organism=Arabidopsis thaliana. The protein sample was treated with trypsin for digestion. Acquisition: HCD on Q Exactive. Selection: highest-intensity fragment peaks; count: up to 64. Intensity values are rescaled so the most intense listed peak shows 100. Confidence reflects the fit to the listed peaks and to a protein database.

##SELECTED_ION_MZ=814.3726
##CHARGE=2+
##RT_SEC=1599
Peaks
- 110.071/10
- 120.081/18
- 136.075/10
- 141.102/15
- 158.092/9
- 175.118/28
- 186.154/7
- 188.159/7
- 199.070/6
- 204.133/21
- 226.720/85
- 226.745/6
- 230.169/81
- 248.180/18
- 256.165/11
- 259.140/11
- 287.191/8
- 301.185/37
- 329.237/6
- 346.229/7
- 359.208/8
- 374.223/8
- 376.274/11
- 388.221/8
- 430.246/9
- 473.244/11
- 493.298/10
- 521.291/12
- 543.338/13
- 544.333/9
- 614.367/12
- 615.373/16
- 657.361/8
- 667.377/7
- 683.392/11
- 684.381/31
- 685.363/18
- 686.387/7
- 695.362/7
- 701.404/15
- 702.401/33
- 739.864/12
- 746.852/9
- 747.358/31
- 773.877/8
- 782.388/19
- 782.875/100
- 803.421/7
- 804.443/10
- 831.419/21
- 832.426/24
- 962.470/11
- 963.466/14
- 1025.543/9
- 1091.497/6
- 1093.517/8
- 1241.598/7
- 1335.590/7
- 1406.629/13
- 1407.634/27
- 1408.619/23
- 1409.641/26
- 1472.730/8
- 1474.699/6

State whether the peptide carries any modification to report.
Yes, this peptide carries a TMT 6/10/11-plex tag on the N-terminus and oxidation on M8.

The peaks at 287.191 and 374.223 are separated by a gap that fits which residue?
It works out to 87.032, which fits serine (S) (residue mass 87.032).

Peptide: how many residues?
11 residues in total.

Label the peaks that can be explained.
y1 +R = 175.118, b1 +[+229.1629]-G = 287.191, b2 +S = 374.223, b3 +F = 521.291, b5 +YF = 831.419, b6 +M = 962.470, b7 +E = 1091.497, y1-NH3 = 158.092, y2-NH3 = 259.140, y4-CH4SO = 473.244, a2 = 346.229, a3 = 493.298, a5 = 803.421, immonium F = 120.081, immonium Y = 136.075, intact tag = 230.169

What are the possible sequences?
[+229.1629]-GSFYFMEM[+15.9949]NTR, high, 95%

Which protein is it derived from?
Biotin carboxylase, chloroplastic (CAC2, O04983), residues 354 to 364 (not unique: other genes encoding it, 4).

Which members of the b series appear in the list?
b1, b2, b3, b5, b6 and b7.

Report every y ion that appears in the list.
y1.

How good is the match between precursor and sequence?
The calculated m/z equals 814.3759; accordingly, the error equals -4.1 ppm.